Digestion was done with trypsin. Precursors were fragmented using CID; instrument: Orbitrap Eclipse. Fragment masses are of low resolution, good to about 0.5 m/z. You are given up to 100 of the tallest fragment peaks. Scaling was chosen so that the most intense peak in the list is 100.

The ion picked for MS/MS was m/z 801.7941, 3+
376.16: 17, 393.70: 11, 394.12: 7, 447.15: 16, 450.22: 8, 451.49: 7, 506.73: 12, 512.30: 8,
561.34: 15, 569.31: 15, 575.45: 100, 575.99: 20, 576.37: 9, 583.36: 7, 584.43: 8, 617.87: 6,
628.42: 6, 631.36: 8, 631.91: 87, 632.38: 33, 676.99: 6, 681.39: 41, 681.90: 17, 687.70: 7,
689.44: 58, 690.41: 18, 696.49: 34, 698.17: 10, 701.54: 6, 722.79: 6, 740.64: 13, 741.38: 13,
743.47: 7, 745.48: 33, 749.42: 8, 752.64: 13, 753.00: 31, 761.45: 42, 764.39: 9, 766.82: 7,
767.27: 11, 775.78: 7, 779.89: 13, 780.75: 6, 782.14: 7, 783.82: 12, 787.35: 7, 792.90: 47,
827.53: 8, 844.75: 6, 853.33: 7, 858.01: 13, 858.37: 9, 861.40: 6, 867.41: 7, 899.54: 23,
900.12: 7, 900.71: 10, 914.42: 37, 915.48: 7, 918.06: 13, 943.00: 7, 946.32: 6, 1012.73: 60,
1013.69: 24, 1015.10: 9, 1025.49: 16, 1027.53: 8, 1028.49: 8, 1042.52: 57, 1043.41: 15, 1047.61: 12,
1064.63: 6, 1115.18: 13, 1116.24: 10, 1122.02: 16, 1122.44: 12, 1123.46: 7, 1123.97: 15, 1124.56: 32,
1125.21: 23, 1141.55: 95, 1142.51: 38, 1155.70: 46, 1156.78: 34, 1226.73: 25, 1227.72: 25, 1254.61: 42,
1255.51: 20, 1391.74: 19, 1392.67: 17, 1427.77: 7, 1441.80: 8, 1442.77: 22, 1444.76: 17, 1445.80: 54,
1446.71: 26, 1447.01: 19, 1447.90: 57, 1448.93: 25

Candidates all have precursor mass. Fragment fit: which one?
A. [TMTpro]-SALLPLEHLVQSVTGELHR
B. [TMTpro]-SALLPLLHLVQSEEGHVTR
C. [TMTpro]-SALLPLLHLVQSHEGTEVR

[TMTpro]-SALLPLLHLVQSEEGHVTR, listed as B.

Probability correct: 0.99
Fragment assignments:
ion	m/z
b8^2	575.45
y10	1141.55
b9^2	631.91
b7	1012.73
b4	689.44
y9	1042.52
y11	1254.61
b10^2	681.39
y10 M+1	1142.51
y8	914.42
y12^2	696.49
b11^2	745.48
y13^2	753.00
b7 M+1	1013.69
b6	899.54
y11 M+1	1255.51
y12	1391.74
b4 M+1	690.41
y12 M+1	1392.67
y9-17	1025.49
y9 M+1	1043.41
y5	569.31
b18^2	1115.18
y15^2	858.01
b14^2	918.06
b16^2	1015.10
y4	512.30
y7	827.53
y8 M+1	915.48
b17^2	1064.63